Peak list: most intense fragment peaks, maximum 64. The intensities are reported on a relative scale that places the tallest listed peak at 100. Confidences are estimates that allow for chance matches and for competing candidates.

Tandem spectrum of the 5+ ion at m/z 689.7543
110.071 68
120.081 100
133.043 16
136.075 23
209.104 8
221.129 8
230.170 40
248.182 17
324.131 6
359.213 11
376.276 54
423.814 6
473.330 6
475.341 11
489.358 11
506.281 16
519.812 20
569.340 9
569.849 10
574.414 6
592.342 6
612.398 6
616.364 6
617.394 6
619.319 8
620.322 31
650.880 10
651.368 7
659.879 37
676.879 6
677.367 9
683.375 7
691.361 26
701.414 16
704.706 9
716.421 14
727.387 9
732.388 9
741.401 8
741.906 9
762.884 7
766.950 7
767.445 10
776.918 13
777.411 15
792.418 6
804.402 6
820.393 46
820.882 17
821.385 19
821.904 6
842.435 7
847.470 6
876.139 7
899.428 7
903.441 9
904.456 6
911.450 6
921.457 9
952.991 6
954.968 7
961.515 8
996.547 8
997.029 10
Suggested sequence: [+229.1629]-EFNAETFTFHADIC[+57.0215]TLSEK[+72.0211]ERQIK[+229.1629]
Conf.: 65%
Fragment ions: y1 (376.28); y2 (489.36); y7++ (616.36); y8++ (659.88); y9++ (716.42); y10++ (766.95); y14++ (996.55); b1 (359.21); b2 (506.28); b3 (620.32); b4 (691.36); b5 (820.39); b6 (921.46); y8-H2O++ (650.88); y8-NH3++ (651.37); b6-H2O (903.44); internal HA (209.10); internal HAD (324.13); imm. H (110.07); imm. F (120.08); imm. C(cam) (133.04); intact tag (230.17); y10++ isotope (767.45)

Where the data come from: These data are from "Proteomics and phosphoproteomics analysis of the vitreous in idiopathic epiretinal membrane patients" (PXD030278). Source organism: Homo sapiens. For digestion, trypsin was used. Fragmentation by HCD; spectra measured on Orbitrap Exploris 480.